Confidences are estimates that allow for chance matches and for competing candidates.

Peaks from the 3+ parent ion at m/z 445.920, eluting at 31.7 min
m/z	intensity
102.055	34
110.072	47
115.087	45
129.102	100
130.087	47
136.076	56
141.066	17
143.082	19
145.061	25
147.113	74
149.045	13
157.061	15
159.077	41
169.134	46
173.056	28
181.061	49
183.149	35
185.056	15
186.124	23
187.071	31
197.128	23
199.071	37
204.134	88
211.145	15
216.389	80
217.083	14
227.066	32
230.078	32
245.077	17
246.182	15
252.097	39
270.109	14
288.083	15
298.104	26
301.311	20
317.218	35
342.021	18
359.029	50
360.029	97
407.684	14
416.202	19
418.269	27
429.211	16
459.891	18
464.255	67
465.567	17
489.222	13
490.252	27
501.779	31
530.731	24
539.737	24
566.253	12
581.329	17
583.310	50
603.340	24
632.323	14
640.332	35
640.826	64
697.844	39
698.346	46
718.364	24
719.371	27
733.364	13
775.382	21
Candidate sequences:
#1 PLVAVHSNVSGQK - 0.35
#2 TGSVFGGLVRDVK as its M+1 isotope - 0.25
#3 anything else - 0.40
Measured neutral mass: 1334.738 Da
Explained peaks under the best match:
102.055	34	unknown
110.072	47	imm. H
115.087	45	unknown
129.102	100	y1-H2O
130.087	47	y1-NH3
136.076	56	unknown
141.066	17	unknown
143.082	19	unknown
145.061	25	unknown
147.113	74	y1
149.045	13	unknown
157.061	15	unknown
159.077	41	unknown
169.134	46	unknown
173.056	28	unknown
181.061	49	unknown
183.149	35	a2
185.056	15	unknown
186.124	23	unknown
187.071	31	unknown
197.128	23	unknown
199.071	37	unknown
204.134	88	unknown
211.145	15	b2
216.389	80	unknown
217.083	14	unknown
227.066	32	unknown
230.078	32	unknown
245.077	17	unknown
246.182	15	unknown
252.097	39	unknown
270.109	14	unknown
288.083	15	unknown
298.104	26	unknown
301.311	20	unknown
317.218	35	unknown
342.021	18	unknown
359.029	50	unknown
360.029	97	unknown
407.684	14	unknown
416.202	19	unknown
418.269	27	unknown
429.211	16	unknown
459.891	18	unknown
464.255	67	unknown
465.567	17	unknown
489.222	13	unknown
490.252	27	unknown
501.779	31	unknown
530.731	24	unknown
539.737	24	unknown
566.253	12	unknown
581.329	17	unknown
583.310	50	unknown
603.340	24	unknown
632.323	14	unknown
640.332	35	unknown
640.826	64	unknown
697.844	39	unknown
698.346	46	unknown
718.364	24	unknown
719.371	27	y7
733.364	13	unknown
775.382	21	unknown

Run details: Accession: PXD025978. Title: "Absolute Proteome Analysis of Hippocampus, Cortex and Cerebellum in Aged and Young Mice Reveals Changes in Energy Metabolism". The sample was taken from Mus musculus. The sample: strain: C57BL/10J; extract: SDS lysate, MED FASP LysC and trypsin digest. Proteins were proteolysed with trypsin. Tandem mass spectra were obtained on Q Exactive HF by means of HCD fragmentation.